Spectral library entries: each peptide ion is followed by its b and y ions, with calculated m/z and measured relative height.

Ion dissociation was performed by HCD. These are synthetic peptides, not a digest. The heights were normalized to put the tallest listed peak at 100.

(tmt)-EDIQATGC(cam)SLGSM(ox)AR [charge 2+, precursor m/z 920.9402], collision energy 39
175.1190, 21 [y1]
246.1561, 11 [y2]
359.2128, 23 [b1]
474.2397, 100 [b2]
537.2449, 1 [y5]
587.3238, 21 [b3]
715.3824, 25 [b4]
786.4195, 14 [b5]
887.4672, 7 [b6]
944.4886, 5 [b7]
1104.5193, 3 [b8]
1191.5513, 7 [b9]
1304.6354, 7 [b10]
1361.6569, 1 [b11]

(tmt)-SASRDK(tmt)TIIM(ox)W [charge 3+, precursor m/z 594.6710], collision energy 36
205.0972, 62 [y1]
316.1899, 12 [b4²⁺]
352.1326, 32 [y2]
373.7034, 53 [b5²⁺]
388.2393, 12 [b2]
475.2714, 12 [b3]
552.3323, 9 [b6²⁺]
602.8561, 41 [b7²⁺]
659.3982, 100 [b8²⁺]
715.9402, 100 [b9²⁺]
746.3994, 21 [b5]
789.4579, 12 [b10²⁺]

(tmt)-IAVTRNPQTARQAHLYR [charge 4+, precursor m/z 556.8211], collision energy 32
175.1190, 50 [y1]
546.3196, 100 [b13³⁺]
629.7007, 50 [b15³⁺]
670.8627, 50 [y11²⁺]
684.0551, 100 [b16³⁺]

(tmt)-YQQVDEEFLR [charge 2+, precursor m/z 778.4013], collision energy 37
175.1190, 91 [y1]
288.2030, 10 [y2]
393.2336, 46 [b1]
435.2714, 39 [y3]
521.2921, 39 [b2]
564.3140, 34 [y4]
649.3507, 54 [b3]
693.3566, 100 [y5]
748.4191, 25 [b4]
808.3835, 16 [y6]
863.4460, 71 [b5]
907.4520, 12 [y7]
992.4886, 43 [b6]
1035.5105, 13 [y8]
1121.5312, 54 [b7]
1163.5691, 20 [y9]
1268.5996, 17 [b8]

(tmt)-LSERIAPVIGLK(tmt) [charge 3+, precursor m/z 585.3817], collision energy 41
343.2543, 41 [b1]
358.2186, 43 [b4²⁺]
376.2757, 75 [y1]
414.7607, 5 [b5²⁺]
430.2863, 13 [b2]
450.2792, 17 [b6²⁺]
489.3598, 30 [y2]
498.8056, 15 [b7²⁺]
546.3813, 100 [y3]
548.3398, 20 [b8²⁺]
559.3289, 16 [b3]
598.4080, 19 [y9²⁺]
604.8818, 7 [b9²⁺]
633.3926, 32 [b10²⁺]
659.4653, 59 [y4]
689.9346, 5 [b11²⁺]
706.4454, 15 [y11²⁺]
758.5338, 12 [y5]
828.5141, 5 [b5]
855.5865, 32 [y6]
926.6236, 7 [y7]
1095.6724, 15 [b8]
1265.7778, 6 [b10]

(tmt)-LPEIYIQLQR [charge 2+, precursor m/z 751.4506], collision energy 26
175.1190, 7 [y1]
343.2543, 83 [b1]
416.2616, 1 [y3]
544.3202, 2 [y4]
569.3496, 6 [b3]
580.3271, 6 [y9²⁺]
657.4042, 2 [y5]
682.4337, 4 [b4]
820.4676, 5 [y6]
845.4970, 6 [b5]
933.5516, 8 [y7]
958.5811, 6 [b6]
1062.5942, 2 [y8]
1086.6396, 7 [b7]
1159.6470, 100 [y9]
1199.7238, 4 [b8]
1327.7823, 4 [b9]

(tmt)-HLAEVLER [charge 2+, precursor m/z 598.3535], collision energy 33
175.1190, 100 [y1]
304.1616, 7 [y2]
340.7001, 30 [b4²⁺]
367.2291, 66 [b1]
390.2343, 26 [b5²⁺]
417.2456, 6 [y3]
446.7763, 5 [b6²⁺]
480.3132, 29 [b2]
511.2976, 5 [b7²⁺]
516.3140, 36 [y4]
551.3503, 18 [b3]
645.3566, 9 [y5]
680.3929, 58 [b4]
716.3937, 37 [y6]
779.4613, 41 [b5]
829.4778, 58 [y7]
892.5453, 21 [b6]
1021.5880, 30 [b7]

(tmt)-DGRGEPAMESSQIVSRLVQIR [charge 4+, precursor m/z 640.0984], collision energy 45
175.1190, 100 [y1]
279.6635, 14 [b3²⁺]
288.2030, 11 [y2]
308.1742, 9 [b4²⁺]
345.1971, 84 [b1]
372.6955, 29 [b5²⁺]
402.2186, 6 [b2]
416.2616, 8 [y3]
421.2219, 9 [b6²⁺]
456.7405, 30 [b7²⁺]
515.3300, 11 [y4]
522.2607, 29 [b8²⁺]
586.7820, 37 [b9²⁺]
606.3828, 6 [y10²⁺]
628.4141, 15 [y5]
630.2980, 14 [b10²⁺]
643.9932, 7 [b16³⁺]
673.8140, 12 [b11²⁺]
681.6879, 6 [b17³⁺]
693.4148, 11 [y12²⁺]
737.8433, 14 [b12²⁺]
744.3838, 3 [b5]
757.3969, 3 [b19³⁺]
757.9361, 8 [y13²⁺]
823.4564, 7 [y14²⁺]
858.9749, 8 [y15²⁺]
907.5013, 16 [y16²⁺]

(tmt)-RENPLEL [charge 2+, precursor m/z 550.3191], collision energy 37
132.1019, 9 [y1]
261.1445, 3 [y2]
363.7084, 68 [b4²⁺]
386.2713, 6 [b1]
420.2505, 63 [b5²⁺]
471.2813, 24 [y4]
484.7718, 100 [b6²⁺]
515.3139, 7 [b2]
585.3243, 2 [y5]
629.3568, 15 [b3]
726.4096, 4 [b4]
839.4937, 9 [b5]
968.5363, 6 [b6]

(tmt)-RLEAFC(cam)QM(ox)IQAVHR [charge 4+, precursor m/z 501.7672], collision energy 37
156.5926, 4 [y2²⁺]
175.1190, 35 [y1]
206.1268, 2 [y3²⁺]
241.6453, 2 [y4²⁺]
305.6746, 1 [y5²⁺]
312.1779, 15 [y2]
314.7026, 4 [b3²⁺]
350.2212, 6 [b4²⁺]
386.2713, 1 [b1]
411.2463, 18 [y3]
423.7554, 32 [b5²⁺]
482.2834, 64 [y4]
503.7707, 52 [b6²⁺]
567.8000, 100 [b7²⁺]
610.3420, 68 [y5]
628.3979, 1 [b3]
641.3177, 37 [b8²⁺]
697.8597, 4 [b9²⁺]
723.4260, 20 [y6]
761.8890, 3 [b10²⁺]
797.4076, 1 [b11²⁺]
846.5035, 4 [b5]
870.4614, 1 [y7]
1006.5342, 4 [b6]
1134.5928, 4 [b7]
1281.6282, 1 [b8]

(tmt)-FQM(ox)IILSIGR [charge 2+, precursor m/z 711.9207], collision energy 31
175.1190, 75 [y1]
377.2386, 100 [b1]
432.2565, 25 [y4]
505.2972, 50 [b2]
545.3406, 25 [y5]
658.4246, 50 [y6]
765.4167, 50 [b4]
771.5087, 50 [y7]
878.5007, 50 [b5]
991.5848, 50 [b6]
1046.6027, 25 [y9]
1078.6168, 25 [b7]
1248.7223, 25 [b9]